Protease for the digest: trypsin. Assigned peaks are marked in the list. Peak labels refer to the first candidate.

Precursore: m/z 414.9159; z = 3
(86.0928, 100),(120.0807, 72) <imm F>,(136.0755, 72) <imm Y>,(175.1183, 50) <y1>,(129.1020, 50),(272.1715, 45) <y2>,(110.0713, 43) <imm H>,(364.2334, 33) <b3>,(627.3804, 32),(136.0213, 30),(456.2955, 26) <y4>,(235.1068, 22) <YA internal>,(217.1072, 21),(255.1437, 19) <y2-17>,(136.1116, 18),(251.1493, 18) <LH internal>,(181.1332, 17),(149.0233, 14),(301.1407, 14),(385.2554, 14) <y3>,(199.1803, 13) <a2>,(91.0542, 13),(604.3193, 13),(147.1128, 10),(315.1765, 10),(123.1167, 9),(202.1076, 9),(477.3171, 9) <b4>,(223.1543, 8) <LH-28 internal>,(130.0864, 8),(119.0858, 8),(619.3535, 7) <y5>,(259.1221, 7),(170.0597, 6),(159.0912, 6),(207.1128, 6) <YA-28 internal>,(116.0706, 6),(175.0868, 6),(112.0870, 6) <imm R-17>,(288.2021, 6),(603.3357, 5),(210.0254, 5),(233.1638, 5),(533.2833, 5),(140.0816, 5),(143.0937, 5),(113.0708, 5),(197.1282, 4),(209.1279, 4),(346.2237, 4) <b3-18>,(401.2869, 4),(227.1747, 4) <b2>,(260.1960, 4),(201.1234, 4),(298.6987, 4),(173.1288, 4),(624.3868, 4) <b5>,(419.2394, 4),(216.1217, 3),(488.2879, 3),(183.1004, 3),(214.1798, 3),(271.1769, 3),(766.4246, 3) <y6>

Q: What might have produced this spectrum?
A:
1) LLHLFYALPR - 99%

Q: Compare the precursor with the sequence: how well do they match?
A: Theoretical m/z 414.9168; mass error -2.1 ppm.

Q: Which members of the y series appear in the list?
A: y1, y2, y3, y4, y5 and y6.

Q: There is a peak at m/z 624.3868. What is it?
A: That peak, m/z 624.3868, is b5: the first 5 residues (LLHLF), charge 1+.

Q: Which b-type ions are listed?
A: b2, b3, b4 and b5.